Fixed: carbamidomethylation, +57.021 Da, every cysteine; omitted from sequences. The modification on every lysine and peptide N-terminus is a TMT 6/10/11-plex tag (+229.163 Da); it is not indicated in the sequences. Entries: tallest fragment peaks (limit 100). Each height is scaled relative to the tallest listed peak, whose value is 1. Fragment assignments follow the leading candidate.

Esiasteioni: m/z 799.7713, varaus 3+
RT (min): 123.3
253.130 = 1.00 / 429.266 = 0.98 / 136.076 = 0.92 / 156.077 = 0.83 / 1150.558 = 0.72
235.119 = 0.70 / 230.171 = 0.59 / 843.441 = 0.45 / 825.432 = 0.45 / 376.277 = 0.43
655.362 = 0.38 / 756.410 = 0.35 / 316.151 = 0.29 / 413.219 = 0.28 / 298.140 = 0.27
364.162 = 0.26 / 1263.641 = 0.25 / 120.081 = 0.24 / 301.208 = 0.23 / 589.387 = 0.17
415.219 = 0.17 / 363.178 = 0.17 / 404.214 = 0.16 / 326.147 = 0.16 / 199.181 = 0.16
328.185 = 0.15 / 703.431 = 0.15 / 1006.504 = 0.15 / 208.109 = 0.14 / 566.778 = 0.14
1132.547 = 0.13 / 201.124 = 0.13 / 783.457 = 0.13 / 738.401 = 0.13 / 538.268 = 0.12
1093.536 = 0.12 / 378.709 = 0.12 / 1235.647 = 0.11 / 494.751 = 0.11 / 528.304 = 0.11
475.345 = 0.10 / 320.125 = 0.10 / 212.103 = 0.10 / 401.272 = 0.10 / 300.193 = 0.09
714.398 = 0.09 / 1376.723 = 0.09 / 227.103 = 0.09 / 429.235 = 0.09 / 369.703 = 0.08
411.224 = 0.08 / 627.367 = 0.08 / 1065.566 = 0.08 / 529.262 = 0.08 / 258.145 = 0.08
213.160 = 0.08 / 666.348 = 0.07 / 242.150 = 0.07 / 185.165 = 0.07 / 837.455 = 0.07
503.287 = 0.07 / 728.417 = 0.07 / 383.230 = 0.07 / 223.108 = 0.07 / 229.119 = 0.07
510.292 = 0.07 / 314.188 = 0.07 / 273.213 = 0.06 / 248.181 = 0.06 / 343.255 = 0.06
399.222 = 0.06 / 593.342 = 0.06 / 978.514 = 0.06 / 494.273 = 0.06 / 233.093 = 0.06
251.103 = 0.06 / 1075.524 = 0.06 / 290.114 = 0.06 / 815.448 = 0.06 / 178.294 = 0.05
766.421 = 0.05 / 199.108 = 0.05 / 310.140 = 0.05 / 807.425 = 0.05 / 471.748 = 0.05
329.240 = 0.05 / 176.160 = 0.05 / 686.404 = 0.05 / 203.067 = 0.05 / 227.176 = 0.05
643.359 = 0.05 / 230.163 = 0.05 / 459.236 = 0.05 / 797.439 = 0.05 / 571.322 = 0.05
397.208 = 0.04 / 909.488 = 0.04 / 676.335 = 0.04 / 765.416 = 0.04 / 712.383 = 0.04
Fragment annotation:
253.130  y2+
429.266  b2+
136.076  Y immonium
156.077  y1+
1150.558  b9+
235.119  y2-H2O+
230.171  whole tag
843.441  b6+
825.432  b6-H2O+
655.362  b4+
756.410  b5+
316.151  int. IDS
298.140  int. IDS-H2O
364.162  y3-NH3+
1263.641  b10+
301.208  b1+
415.219  int. DSLV
363.178  y3-H2O+
199.181  int. LL-CO
1006.504  b7+
1132.547  b9-H2O+
201.124  int. SL
738.401  b5-H2O+
1093.536  b8+
1235.647  a10+
401.272  a2+
300.193  int. SLV
1376.723  b11+
227.103  int. PE
429.235  int. LIDS
627.367  a4+
258.145  int. SGL
213.160  int. LV
242.150  int. LQ
185.165  int. LV-CO
728.417  a5+
223.108  int. SY-CO
229.119  int. ID
273.213  a1+
593.342  y5+
978.514  a7+
494.273  y4+
233.093  int. SY-H2O
251.103  int. SY
1075.524  b8-H2O+
815.448  a6+
199.108  int. PE-CO
203.067  int. DS
227.176  int. LL
Proposed sequence: AQPETSYSGLLIDSLVLQPH - near certain
Modified residues: only the fixed ones | Chemical formula: C105[13C]4H174N25[15N]O34 | Calculated mass: 2396.2790 Da | Precursor mass error: +5.4 ppm | Bond coverage: 14 of 19 | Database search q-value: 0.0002 | Measured neutral mass: 2396.292 Da | Order not shown by the fragments: P3-E4, I12-L15, L17-Q18

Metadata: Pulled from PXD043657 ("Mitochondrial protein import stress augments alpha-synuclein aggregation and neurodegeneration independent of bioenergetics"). The sample derives from Mus musculus. The protein sample was treated with trypsin for digestion. Acquisition instrument: Orbitrap Fusion Lumos.